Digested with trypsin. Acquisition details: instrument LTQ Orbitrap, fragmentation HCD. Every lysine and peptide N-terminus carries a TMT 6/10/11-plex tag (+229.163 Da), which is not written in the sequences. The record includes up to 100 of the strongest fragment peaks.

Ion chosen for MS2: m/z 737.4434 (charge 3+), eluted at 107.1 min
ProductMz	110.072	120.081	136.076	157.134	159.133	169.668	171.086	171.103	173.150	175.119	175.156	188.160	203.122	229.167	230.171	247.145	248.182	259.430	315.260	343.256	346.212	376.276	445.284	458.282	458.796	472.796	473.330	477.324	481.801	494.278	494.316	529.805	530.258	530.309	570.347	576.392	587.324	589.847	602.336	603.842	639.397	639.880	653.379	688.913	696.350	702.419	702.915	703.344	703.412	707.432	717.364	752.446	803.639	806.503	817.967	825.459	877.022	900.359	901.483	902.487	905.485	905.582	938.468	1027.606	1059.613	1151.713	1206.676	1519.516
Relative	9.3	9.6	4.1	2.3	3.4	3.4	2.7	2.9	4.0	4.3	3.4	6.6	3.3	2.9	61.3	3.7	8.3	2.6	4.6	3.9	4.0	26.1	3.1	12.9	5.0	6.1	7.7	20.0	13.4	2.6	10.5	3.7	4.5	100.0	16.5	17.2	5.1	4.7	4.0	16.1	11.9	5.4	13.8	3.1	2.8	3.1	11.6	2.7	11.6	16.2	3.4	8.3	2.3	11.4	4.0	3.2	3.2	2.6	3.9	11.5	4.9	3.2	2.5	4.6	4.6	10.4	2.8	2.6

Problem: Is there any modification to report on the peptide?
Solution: Yes. Present: deamidation on N5.

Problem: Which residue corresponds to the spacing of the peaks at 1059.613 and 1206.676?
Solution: The gap equals 147.063 and corresponds to phenylalanine (F), which has a residue mass of 147.068.

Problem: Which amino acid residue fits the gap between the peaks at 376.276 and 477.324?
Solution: A difference of 101.048 is observed; it matches threonine (T), residue mass 101.048.

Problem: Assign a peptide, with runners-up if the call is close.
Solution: IDEKN[+0.9840]FVVVMVTK [99%]

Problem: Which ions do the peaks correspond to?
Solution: 120.081 immonium F, 230.171 cleaved tag, 247.145 internal FV, 315.260 a1, 343.256 b1, 346.212 internal FVV, 376.276 y1, 445.284 internal FVVV, 458.282 b2, 472.796 b4++, 477.324 y2, 530.309 b5++, 576.392 y3, 587.324 b3, 602.336 internal DEK, 603.842 b6++, 653.379 b7++, 702.915 b8++, 703.412 b8++ isotope, 707.432 y4, 717.364 internal DEKN[+0.9840], 752.446 b9++, 806.503 y5, 817.967 b10++, 877.022 y11++, 1059.613 b5, 1151.713 y8, 1206.676 b6

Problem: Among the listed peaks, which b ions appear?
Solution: b1, b2, b3, b4, b5, b6, b7, b8, b9 and b10.